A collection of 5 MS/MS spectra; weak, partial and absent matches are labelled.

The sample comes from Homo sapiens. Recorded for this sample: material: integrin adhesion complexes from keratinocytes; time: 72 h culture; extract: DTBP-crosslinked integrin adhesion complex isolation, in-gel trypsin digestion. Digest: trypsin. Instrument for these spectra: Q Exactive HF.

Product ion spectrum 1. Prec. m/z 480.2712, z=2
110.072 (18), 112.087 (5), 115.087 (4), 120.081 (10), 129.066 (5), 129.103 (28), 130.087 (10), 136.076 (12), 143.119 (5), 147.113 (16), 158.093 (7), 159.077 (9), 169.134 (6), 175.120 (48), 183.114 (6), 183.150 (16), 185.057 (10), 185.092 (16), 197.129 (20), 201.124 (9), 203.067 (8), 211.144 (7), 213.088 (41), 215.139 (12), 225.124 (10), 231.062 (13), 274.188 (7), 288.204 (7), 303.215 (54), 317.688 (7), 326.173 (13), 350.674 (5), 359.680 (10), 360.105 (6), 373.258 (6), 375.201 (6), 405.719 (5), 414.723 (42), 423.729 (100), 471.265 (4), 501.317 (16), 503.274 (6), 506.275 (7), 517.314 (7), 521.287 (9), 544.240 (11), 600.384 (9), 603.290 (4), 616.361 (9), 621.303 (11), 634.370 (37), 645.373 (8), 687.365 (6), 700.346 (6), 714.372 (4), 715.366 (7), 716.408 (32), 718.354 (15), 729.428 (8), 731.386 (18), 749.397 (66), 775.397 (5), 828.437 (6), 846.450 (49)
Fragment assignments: y(6)(2+) at 423.729, y(5) at 749.397, y(2) at 303.215, y(6) at 846.450, y(6)-18(2+) at 414.723, PD internal at 213.088, y(4) at 634.370, y(1)-18 at 129.103, y(5)-18 at 731.386, a(2) at 183.150, PD-28 internal at 185.092, y(1) at 147.113, b(3) at 326.173, PDLW[Dioxidation] internal at 544.240, y(1)-17 at 130.087, y(3) at 521.287, y(4)-18 at 616.361, b(2) at 211.144, y(4)(2+) at 317.688, y(6)-18 at 828.437, y(3)-18 at 503.274, PDLW[Dioxidation]R internal at 700.346, y(5)(2+) at 375.201, immonium R-17 at 112.087, precursor-18(2+) at 471.265, DLW[Dioxidation]R internal at 603.290
Top candidate: LPDLW[Dioxidation]RK (fairly high)
Calculated monoisotopic mass: 958.5236 Da
Intensity explained: 60%
Source protein: Laminin subunit alpha-3 (LAMA3, Q16787)
Protein positions: 2346-2352
Order taken from the database: none

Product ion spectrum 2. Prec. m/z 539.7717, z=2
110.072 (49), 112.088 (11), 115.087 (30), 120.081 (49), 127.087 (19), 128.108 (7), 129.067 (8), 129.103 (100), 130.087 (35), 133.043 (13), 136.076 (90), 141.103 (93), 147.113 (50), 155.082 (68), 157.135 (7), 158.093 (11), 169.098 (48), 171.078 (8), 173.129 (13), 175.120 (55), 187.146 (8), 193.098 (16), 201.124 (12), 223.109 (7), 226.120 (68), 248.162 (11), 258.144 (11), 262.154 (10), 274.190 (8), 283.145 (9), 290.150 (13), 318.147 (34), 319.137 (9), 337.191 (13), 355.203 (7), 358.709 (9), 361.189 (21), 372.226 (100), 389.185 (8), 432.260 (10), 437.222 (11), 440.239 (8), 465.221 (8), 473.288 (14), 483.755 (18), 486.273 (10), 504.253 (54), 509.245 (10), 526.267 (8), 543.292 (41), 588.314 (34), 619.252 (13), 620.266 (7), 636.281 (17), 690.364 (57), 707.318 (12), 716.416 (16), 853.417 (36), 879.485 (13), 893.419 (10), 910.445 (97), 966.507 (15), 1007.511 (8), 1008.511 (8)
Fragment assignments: y(1)-18 at 129.103, y(3) at 372.226, y(8) at 910.445, a(2) at 141.103, immonium Y at 136.076, PG internal at 155.082, b(3) at 226.120, y(6) at 690.364, y(9)(2+) at 504.253, y(1) at 147.113, immonium F at 120.081, b(2) at 169.098, y(5) at 543.292, y(7) at 853.417, y(1)-17 at 130.087, PGY internal at 318.147, a(4) at 361.189, PG-28 internal at 127.087, PGYFGN internal at 636.281, b(7) at 707.318, y(2)-17 at 258.144, y(4) at 486.273, y(8)-17 at 893.419, b(4) at 389.185, y(5)-17 at 526.267, y(3)-17 at 355.203
Top candidate: APGYFGNPQK (high)
Calculated monoisotopic mass: 1077.5243 Da
Intensity explained: 68%
Source protein: Laminin subunit alpha-3 (LAMA3, Q16787)
Protein positions: 1770-1779
Peptide ends: one end was not made by the enzyme
Order taken from the database: P8-Q9

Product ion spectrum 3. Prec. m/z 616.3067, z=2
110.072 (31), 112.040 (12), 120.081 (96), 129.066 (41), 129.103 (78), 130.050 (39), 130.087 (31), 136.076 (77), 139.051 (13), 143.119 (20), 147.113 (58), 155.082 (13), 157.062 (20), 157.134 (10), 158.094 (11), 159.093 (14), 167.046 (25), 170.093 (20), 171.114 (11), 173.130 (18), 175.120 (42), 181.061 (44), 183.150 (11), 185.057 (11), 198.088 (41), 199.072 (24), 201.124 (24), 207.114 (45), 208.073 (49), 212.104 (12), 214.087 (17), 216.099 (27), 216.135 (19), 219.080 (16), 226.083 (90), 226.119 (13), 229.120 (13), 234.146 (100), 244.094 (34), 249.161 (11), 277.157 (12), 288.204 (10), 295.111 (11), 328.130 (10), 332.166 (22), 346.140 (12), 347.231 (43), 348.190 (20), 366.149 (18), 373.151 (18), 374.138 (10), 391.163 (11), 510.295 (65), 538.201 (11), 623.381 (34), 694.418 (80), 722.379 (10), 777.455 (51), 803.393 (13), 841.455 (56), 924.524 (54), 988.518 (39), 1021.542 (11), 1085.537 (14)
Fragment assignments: y(2) at 234.146, immonium F at 120.081, b(2)-18 at 226.083, y(6) at 694.418, y(1)-18 at 129.103, immonium Y at 136.076, y(4) at 510.295, y(1) at 147.113, y(7) at 841.455, y(8)-64 at 924.524, y(7)-64 at 777.455, y(3) at 347.231, a(1) at 129.066, y(8) at 988.518, b(2) at 244.094, y(5) at 623.381, y(1)-17 at 130.087, a(2) at 216.099, LS internal at 201.124, M[Oxidation]AL internal at 332.166, b(1) at 157.062, y(2)-18 at 216.135, LS-28 internal at 173.130, b(3)-18 at 373.151, FM[Oxidation]A internal at 366.149, M[Oxidation]A internal at 219.080, LY internal at 277.157, b(3) at 391.163, b(4) at 538.201, LY-28 internal at 249.161, FM[Oxidation] internal at 295.111, b(3)-17 at 374.138
Top candidate: [Acetyl]-NSFM[Oxidation]ALYLSK (fairly high)
Calculated monoisotopic mass: 1230.5955 Da
Intensity explained: 67%
Source protein: Laminin subunit alpha-3 (LAMA3, Q16787)
Protein positions: 3032-3041
Order taken from the database: none

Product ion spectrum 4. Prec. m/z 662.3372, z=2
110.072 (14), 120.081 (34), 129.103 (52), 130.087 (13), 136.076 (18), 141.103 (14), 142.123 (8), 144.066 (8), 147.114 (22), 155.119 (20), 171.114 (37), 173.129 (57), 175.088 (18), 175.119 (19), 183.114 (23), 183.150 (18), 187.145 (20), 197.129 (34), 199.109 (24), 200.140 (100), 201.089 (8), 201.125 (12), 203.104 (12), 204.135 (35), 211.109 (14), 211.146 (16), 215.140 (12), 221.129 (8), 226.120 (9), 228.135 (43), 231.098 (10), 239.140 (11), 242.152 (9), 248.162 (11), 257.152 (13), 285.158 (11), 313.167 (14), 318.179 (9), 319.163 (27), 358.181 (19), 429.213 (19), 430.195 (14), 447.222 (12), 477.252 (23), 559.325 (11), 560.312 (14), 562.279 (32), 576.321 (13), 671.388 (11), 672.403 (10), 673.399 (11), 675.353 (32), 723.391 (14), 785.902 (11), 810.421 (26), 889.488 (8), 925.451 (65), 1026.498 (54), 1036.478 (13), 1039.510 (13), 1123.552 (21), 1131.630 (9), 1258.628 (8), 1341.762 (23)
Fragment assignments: y(8) at 925.451, a(2) at 173.129, y(9) at 1026.498, y(1)-18 at 129.103, immonium F at 120.081, y(10)(2+) at 562.279, y(7) at 810.421, b(2)-18 at 183.114, y(4) at 477.252, y(1) at 147.114, y(10) at 1123.552, y(6) at 723.391, y(5) at 576.321, y(1)-17 at 130.087, b(2) at 201.125
Top candidate: SLPTN[Deamidated]SFVGC[Carbamidomethyl]LK (high)
Calculated monoisotopic mass: 1322.6540 Da
Intensity explained: 35%
Source protein: Laminin subunit alpha-3 (LAMA3, Q16787)
Protein positions: 3118-3129
Order taken from the database: S1-L2, G9-L11

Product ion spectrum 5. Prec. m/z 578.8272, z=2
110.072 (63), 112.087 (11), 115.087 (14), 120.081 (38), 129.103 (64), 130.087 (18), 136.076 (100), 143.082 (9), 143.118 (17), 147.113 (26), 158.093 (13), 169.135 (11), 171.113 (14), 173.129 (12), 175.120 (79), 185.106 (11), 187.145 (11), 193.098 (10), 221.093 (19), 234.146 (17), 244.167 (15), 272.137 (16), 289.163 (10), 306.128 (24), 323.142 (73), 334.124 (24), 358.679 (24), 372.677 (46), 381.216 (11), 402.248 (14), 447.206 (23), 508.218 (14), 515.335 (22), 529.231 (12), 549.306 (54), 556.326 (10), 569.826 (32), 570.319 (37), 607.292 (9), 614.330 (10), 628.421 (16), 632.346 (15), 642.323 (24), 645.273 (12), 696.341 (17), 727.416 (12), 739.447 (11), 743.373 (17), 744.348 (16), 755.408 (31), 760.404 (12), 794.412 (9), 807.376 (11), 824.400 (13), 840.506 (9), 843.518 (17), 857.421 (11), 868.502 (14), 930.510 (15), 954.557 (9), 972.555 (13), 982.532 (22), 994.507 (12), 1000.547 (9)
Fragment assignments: y(1) at 175.120, precursor-17(2+) at 570.319, precursor-18(2+) at 569.826, b(6) at 755.408, b(5) at 642.323, y(4) at 515.335, b(8) at 982.532, y(7) at 843.518, y(5) at 628.421, y(2)-17 at 272.137, b(7) at 868.502, y(3) at 402.248, y(8) at 972.555, y(1)-17 at 158.093, b(4) at 529.231, a(6) at 727.416, immonium R-17 at 112.087, y(6)-17 at 739.447, b(1) at 185.106, y(2) at 289.163, a(5) at 614.330, y(8)-18 at 954.557
Top candidate: [Formyl]-RESQLLLNR (medium)